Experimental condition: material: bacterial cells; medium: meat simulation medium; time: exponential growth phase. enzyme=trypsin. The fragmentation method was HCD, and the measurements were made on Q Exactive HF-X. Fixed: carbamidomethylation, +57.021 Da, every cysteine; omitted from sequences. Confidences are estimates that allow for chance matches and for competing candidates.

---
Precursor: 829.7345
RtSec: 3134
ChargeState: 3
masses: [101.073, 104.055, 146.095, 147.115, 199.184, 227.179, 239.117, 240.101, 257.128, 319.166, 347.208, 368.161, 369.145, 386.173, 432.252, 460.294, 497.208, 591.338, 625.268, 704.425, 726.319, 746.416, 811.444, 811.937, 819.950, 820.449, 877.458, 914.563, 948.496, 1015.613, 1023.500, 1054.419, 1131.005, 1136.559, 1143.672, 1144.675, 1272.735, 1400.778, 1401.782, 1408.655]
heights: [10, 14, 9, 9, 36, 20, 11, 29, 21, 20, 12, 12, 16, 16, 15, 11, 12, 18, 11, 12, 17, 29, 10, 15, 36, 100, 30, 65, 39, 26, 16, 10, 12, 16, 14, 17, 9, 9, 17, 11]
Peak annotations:
| m/z | ion |
|---|---|
| 147.115 | y1 |
| 319.166 | y3 |
| 432.252 | y4 |
| 746.416 | y7 |
| 877.458 | y8 |
| 948.496 | y9 |
| 1136.559 | y11 |
| 1131.005 | y22^2 |
| 227.179 | b2 |
| 1408.655 | b14 |
| 199.184 | a2 |
| 101.073 | imm Q |
| 104.055 | imm M |
Candidate: ILGDEGHLSNEDAGMAMSQVLGDK
Confidence: probable
Theoretical neutral mass: 2486.1417 Da; Mass error: +16.0 ppm; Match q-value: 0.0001; Neutral mass: 2486.182 Da; Order not shown by the fragments: G3-A13, S18-V20, G22-D23
Looks chimeric with: QQEQQTPIIMLTAR (2+, m/z 828.95): b2 257.128, y3 347.208, b3 386.173, y4 460.294, y5 591.338, y6 704.425, y8 914.563, y9 1015.613, y10 1143.672, y12 1400.778